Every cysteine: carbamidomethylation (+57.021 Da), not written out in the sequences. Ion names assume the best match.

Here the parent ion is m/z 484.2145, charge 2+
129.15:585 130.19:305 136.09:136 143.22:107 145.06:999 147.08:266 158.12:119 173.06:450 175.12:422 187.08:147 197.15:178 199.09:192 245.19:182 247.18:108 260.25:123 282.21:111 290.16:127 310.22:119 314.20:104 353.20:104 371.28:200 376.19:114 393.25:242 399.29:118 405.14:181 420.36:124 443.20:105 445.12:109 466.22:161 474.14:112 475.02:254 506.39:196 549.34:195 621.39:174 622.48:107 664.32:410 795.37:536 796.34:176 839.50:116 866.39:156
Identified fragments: 147.08 y(1) +K, 260.25 y(2) +I, 420.36 y(3) +C, 549.34 y(4) +E, 664.32 y(5) +D, 795.37 y(6) +M, 866.39 y(7) +A, 173.06 b(2) +TA, 129.15 y(1)-H2O, 145.06 a(2), 796.34 y(6) M+1
Peptide: TAMDECIK
Estimated confidence: 99%
Modified residues: only the fixed ones
Formula: C38H66N10O15S2
Precursor error: -0.6 ppm
Share of listed intensity explained: 46%
Measured neutral mass: 966.414 Da
Residues whose order the peaks leave open: none

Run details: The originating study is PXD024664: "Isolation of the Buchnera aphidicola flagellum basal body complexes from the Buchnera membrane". Sample source (organism): Buchnera aphidicola str. APS (Acyrthosiphon pisum). The digesting enzyme was trypsin. Acquired on Orbitrap Fusion. Fragment tolerance: 0.5 m/z.